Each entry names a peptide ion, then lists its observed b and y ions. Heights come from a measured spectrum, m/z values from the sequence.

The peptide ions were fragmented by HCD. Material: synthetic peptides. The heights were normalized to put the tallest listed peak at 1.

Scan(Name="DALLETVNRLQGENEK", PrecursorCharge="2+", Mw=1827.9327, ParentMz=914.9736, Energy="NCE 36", peaks=[(300.155,1.000,"b3"),(187.071,0.568,"b2"),(1287.665,0.299,"y11"),(1416.708,0.292,"y12"),(576.262,0.283,"y5"),(390.198,0.209,"y3"),(1012.542,0.192,"b9"),(1186.617,0.186,"y10"),(1087.549,0.181,"y9"),(147.113,0.178,"y1"),(1253.685,0.138,"b11"),(1529.792,0.128,"y13"),(413.239,0.123,"b4"),(276.155,0.115,"y2"),(765.400,0.112,"y13 2+"),(644.336,0.099,"y11 2+"),(708.857,0.074,"y12 2+"),(973.506,0.072,"y8"),(1125.626,0.070,"b10"),(1439.749,0.063,"b13"),(817.405,0.058,"y7"),(704.321,0.055,"y6"),(857.460,0.046,"y15 2+"),(542.282,0.040,"b5"),(821.942,0.036,"y14 2+"),(519.241,0.034,"y4"),(1310.706,0.027,"b12"),(1553.792,0.027,"b14"),(643.330,0.013,"b6"),(593.812,0.012,"y10 2+"),(1682.834,0.012,"b15")])

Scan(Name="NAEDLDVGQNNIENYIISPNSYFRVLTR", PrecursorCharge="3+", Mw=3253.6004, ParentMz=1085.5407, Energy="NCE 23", peaks=[(1249.643,1.000,"y21 2+"),(670.359,0.393,"y11 2+"),(1356.691,0.354,"y23 2+"),(1299.177,0.289,"y22 2+"),(658.268,0.194,"b6"),(186.087,0.192,"b2"),(430.157,0.184,"b4"),(1157.103,0.181,"y19 2+"),(626.844,0.147,"y10 2+"),(726.902,0.141,"y12 2+"),(1470.746,0.140,"y25 2+"),(757.336,0.136,"b7"),(315.130,0.131,"b3"),(1221.132,0.121,"y20 2+"),(1413.233,0.112,"y24 2+"),(986.518,0.105,"y16 2+"),(783.444,0.094,"y13 2+"),(543.241,0.089,"b5"),(1100.081,0.073,"y18 2+"),(1535.267,0.067,"y26 2+"),(921.997,0.055,"y15 2+"),(1043.060,0.044,"y17 2+"),(864.975,0.034,"y14 2+"),(814.358,0.020,"b8"),(942.416,0.020,"b9"),(175.119,0.018,"y1"),(1283.586,0.011,"b12"),(396.248,0.009,"y6 2+"),(477.780,0.009,"y7 2+"),(521.296,0.008,"y8 2+"),(1056.459,0.007,"b10"),(276.167,0.007,"y2"),(1339.712,0.007,"y11"),(1802.819,0.006,"b16"),(1915.903,0.006,"b17"),(389.251,0.006,"y3"),(322.714,0.005,"y5 2+"),(1689.735,0.004,"b15"),(488.319,0.004,"y4"),(1170.502,0.003,"b11"),(578.317,0.003,"y9 2+"),(1570.786,0.003,"y27 2+"),(1412.629,0.003,"b13")])

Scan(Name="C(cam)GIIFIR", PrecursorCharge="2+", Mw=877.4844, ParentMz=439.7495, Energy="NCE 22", peaks=[(548.355,1.000,"y4"),(331.143,0.625,"b3"),(435.271,0.569,"y3"),(218.059,0.347,"b2"),(661.440,0.311,"y5"),(718.461,0.206,"y6"),(175.119,0.084,"y1"),(288.203,0.083,"y2"),(444.228,0.082,"b4"),(331.223,0.032,"y5 2+"),(591.296,0.031,"b5"),(704.380,0.019,"b6"),(274.681,0.019,"y4 2+")])

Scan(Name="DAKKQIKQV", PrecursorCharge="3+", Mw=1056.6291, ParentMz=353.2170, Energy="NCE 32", peaks=[(118.086,1.000,"y1"),(374.240,0.666,"y3"),(471.808,0.593,"y8 2+"),(571.320,0.584,"b5"),(406.753,0.467,"b7 2+"),(443.261,0.384,"b4"),(684.404,0.340,"b6"),(187.071,0.289,"b2"),(743.477,0.279,"y6"),(470.782,0.275,"b8 2+"),(246.145,0.261,"y2")])

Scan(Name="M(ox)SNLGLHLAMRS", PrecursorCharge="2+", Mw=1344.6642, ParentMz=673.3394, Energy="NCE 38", peaks=[(884.477,1.000,"y8"),(714.372,0.692,"y6"),(577.313,0.581,"y5"),(464.229,0.461,"y4"),(235.075,0.439,"b2"),(349.118,0.319,"b3"),(997.561,0.292,"y9"),(827.456,0.257,"y7"),(357.689,0.254,"y6 2+"),(393.191,0.172,"y3"),(1111.604,0.165,"y10"),(599.822,0.136,"y11 2+"),(106.050,0.131,"y1"),(1198.636,0.131,"y11"),(442.742,0.084,"y8 2+"),(556.306,0.073,"y10 2+"),(499.284,0.069,"y9 2+")])

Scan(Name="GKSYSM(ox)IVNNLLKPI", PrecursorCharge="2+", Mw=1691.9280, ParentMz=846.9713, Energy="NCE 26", peaks=[(229.155,1.000,"y2"),(1336.693,0.561,"b12"),(357.250,0.315,"y3"),(1464.788,0.301,"b13"),(1223.609,0.232,"b11"),(612.308,0.187,"b11 2+"),(732.898,0.179,"b13 2+"),(668.850,0.147,"b12 2+"),(555.766,0.129,"b10 2+"),(781.424,0.113,"b14 2+"),(882.439,0.101,"b8"),(186.124,0.092,"b2"),(910.572,0.081,"y8"),(1110.525,0.062,"b10"),(811.504,0.061,"y7"),(783.371,0.060,"b7"),(996.482,0.048,"b9"),(470.334,0.047,"y4"),(436.219,0.044,"b4"),(670.286,0.040,"b6"),(1257.724,0.037,"y11"),(1023.656,0.034,"y9"),(818.461,0.034,"y14 2+")])

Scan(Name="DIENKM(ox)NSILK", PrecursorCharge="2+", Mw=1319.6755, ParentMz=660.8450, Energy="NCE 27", peaks=[(546.790,1.000,"y9 2+"),(260.197,0.888,"y2"),(147.113,0.880,"y1"),(603.332,0.765,"y10 2+"),(229.118,0.685,"b2"),(482.268,0.673,"y8 2+"),(721.391,0.399,"y6"),(963.529,0.359,"y8"),(1092.572,0.332,"y9"),(358.161,0.262,"b3"),(474.708,0.241,"b8 2+"),(849.486,0.216,"y7"),(1061.493,0.214,"b9"),(472.204,0.192,"b4"),(1174.577,0.174,"b10"),(574.356,0.168,"y5"),(948.409,0.119,"b8"),(460.313,0.114,"y4"),(600.299,0.112,"b5"),(373.281,0.091,"y3"),(425.247,0.066,"y7 2+"),(531.250,0.058,"b9 2+"),(861.377,0.048,"b7"),(747.334,0.047,"b6"),(587.792,0.034,"b10 2+"),(431.192,0.029,"b7 2+")])

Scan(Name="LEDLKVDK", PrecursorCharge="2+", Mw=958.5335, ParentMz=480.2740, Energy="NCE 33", peaks=[(717.414,1.000,"y6"),(846.457,0.718,"y7"),(358.161,0.355,"b3"),(243.134,0.351,"b2"),(602.387,0.350,"y5"),(361.208,0.338,"y3"),(489.303,0.301,"y4"),(262.140,0.229,"y2"),(147.113,0.218,"y1"),(359.211,0.092,"y6 2+"),(423.732,0.079,"y7 2+"),(813.435,0.061,"b7"),(301.697,0.053,"y5 2+"),(698.408,0.045,"b6")])

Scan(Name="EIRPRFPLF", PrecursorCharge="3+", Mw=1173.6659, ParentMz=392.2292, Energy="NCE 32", peaks=[(166.086,1.000,"y1"),(326.698,0.712,"b5 2+"),(400.232,0.521,"b6 2+"),(448.759,0.295,"b7 2+"),(505.301,0.255,"b8 2+"),(496.288,0.203,"b4"),(896.510,0.052,"b7"),(399.235,0.046,"b3"),(466.777,0.033,"y7 2+"),(279.170,0.025,"y2"),(523.319,0.020,"y8 2+"),(652.389,0.015,"b5")])

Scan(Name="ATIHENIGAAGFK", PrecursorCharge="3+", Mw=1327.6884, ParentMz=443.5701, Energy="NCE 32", peaks=[(550.298,1.000,"y6"),(666.321,0.711,"b6"),(422.240,0.574,"y4"),(522.267,0.407,"y10 2+"),(147.113,0.401,"y1"),(351.203,0.366,"y3"),(493.277,0.305,"y5"),(552.278,0.292,"b5"),(423.235,0.206,"b4"),(906.468,0.204,"y9"),(294.181,0.170,"y2"),(173.092,0.131,"b2"),(777.425,0.108,"y8"),(907.463,0.106,"b9"),(836.426,0.086,"b8"),(578.809,0.078,"y11 2+"),(663.382,0.074,"y7"),(629.333,0.053,"y12 2+"),(779.405,0.042,"b7"),(333.664,0.041,"b6 2+"),(1043.527,0.037,"y10"),(211.624,0.024,"y4 2+")])

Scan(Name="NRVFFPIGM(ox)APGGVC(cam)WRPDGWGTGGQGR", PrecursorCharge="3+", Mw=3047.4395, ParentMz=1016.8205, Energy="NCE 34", peaks=[(875.412,1.000,"y9"),(1087.492,0.413,"y11"),(950.437,0.325,"y18 2+"),(175.119,0.253,"y1"),(664.357,0.248,"b5"),(271.151,0.204,"b2"),(981.485,0.187,"b17 2+"),(985.956,0.161,"y19 2+"),(517.288,0.101,"b4"),(381.208,0.098,"b6 2+"),(632.311,0.095,"y7"),(715.340,0.066,"y13 2+"),(874.493,0.063,"b7"),(232.140,0.059,"y2"),(1149.587,0.059,"b10"),(474.242,0.054,"y5"),(931.515,0.053,"b8"),(466.261,0.052,"b8 2+"),(370.220,0.043,"b3"),(575.290,0.040,"y6"),(575.297,0.040,"b10 2+")])

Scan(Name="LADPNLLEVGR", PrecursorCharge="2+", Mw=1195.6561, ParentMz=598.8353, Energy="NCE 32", peaks=[(897.515,1.000,"y8"),(449.261,0.792,"y8 2+"),(573.336,0.743,"y5"),(460.251,0.515,"y4"),(185.128,0.402,"b2"),(686.420,0.331,"y6"),(300.155,0.322,"b3"),(1012.542,0.296,"y9"),(800.462,0.265,"y7"),(331.209,0.260,"y3"),(232.140,0.148,"y2"),(1083.579,0.128,"y10"),(506.775,0.073,"y9 2+"),(624.335,0.049,"b6"),(175.119,0.043,"y1"),(511.251,0.040,"b5"),(737.419,0.010,"b7"),(397.208,0.008,"b4"),(1022.552,0.007,"b10"),(400.735,0.006,"y7 2+"),(866.462,0.006,"b8"),(287.171,0.004,"y5 2+"),(343.713,0.003,"y6 2+"),(542.293,0.001,"y10 2+")])

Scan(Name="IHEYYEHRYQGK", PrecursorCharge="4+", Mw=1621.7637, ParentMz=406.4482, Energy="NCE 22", peaks=[(503.901,1.000,"y11 3+"),(394.712,0.446,"y6 2+"),(459.233,0.204,"y7 2+"),(251.150,0.178,"b2"),(263.477,0.117,"y6 3+"),(540.765,0.095,"y8 2+"),(458.214,0.087,"y10 3+"),(543.256,0.084,"b4"),(380.193,0.066,"b3"),(326.182,0.053,"y5 2+"),(415.200,0.050,"y9 3+"),(706.320,0.033,"b5"),(622.296,0.032,"y9 2+"),(360.846,0.029,"y8 3+"),(492.893,0.029,"b11 3+"),(686.818,0.025,"y10 2+"),(204.134,0.019,"y2"),(376.846,0.017,"b8 3+"),(306.491,0.015,"y7 3+"),(147.113,0.013,"y1"),(495.256,0.013,"y4"),(835.362,0.012,"b6"),(473.886,0.012,"b10 3+"),(486.714,0.008,"b7 2+"),(418.185,0.005,"b6 2+"),(651.357,0.005,"y5"),(332.193,0.004,"y3"),(353.663,0.003,"b5 2+"),(788.416,0.003,"y6")])

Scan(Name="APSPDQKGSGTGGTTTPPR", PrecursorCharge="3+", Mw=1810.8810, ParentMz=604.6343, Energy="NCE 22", peaks=[(822.403,1.000,"y17 2+"),(778.887,0.949,"y16 2+"),(256.129,0.486,"b3"),(369.224,0.367,"y3"),(169.097,0.300,"b2"),(571.320,0.261,"y5"),(596.267,0.209,"b6"),(621.291,0.207,"b14 2+"),(671.815,0.201,"b15 2+"),(513.746,0.187,"b11 2+"),(470.272,0.175,"y4"),(672.847,0.168,"y14 2+"),(722.339,0.157,"b16 2+"),(729.389,0.123,"y7"),(786.410,0.122,"y8"),(570.768,0.083,"b13 2+")])